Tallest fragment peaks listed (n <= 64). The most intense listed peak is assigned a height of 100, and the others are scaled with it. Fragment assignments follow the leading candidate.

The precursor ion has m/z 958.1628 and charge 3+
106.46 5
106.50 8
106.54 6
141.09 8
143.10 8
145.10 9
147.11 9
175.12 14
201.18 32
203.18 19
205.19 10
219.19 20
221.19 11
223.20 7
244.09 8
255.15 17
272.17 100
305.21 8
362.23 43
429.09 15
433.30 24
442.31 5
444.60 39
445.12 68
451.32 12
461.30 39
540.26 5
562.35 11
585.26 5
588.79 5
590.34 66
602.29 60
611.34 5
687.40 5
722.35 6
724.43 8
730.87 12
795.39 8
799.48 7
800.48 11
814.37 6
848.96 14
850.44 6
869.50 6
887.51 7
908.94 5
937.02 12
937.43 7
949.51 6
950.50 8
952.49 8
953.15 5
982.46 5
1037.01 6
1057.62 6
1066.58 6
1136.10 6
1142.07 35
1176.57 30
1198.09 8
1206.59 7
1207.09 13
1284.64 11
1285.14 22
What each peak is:
175.12,y(1)
272.17,y(2)
602.29,y(5)
814.37,y(7)
982.46,y(9)
540.26,y(10)^2
1176.57,y(11)
588.79,y(11)^2
730.87,y(13)^2
795.39,y(14)^2
1037.01,y(19)^2
1142.07,y(21)^2
1206.59,y(22)^2
362.23,b(1)
461.30,b(2)
590.34,b(3)
687.40,b(4)
800.48,b(5)
887.51,b(6)
1057.62,b(8)
848.96,b(13)^2
1136.10,b(19)^2
255.15,y(2)-17
585.26,y(5)-17
722.35,y(13)-17^2
1198.09,y(22)-17^2
869.50,b(6)-18
433.30,a(2)
562.35,a(3)
952.49,prec-17^3
305.21,whole tag
1207.09,y(22)^2 13C
Interpretation: [iTRAQ8plex]-GVEPISLGPEEQRPPPAPDNSEPR
Conf.: 0.99
PTMs: an iTRAQ 8-plex tag on the N-terminus
Elemental formula: C117[13C]7H198N35[15N]O42
Monoisotopic mass: 2871.4670 Da
Bond coverage: 16 of 23
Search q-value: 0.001
Neutral mass: 2871.467 Da

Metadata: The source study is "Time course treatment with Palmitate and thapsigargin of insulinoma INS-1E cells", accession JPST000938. The sample comes from Rattus rattus. The sample: material: INS-1E insulinoma cells; strain: INS-1E. The enzyme used for digestion was trypsin. Instrument and fragmentation method: LTQ Orbitrap Velos, HCD.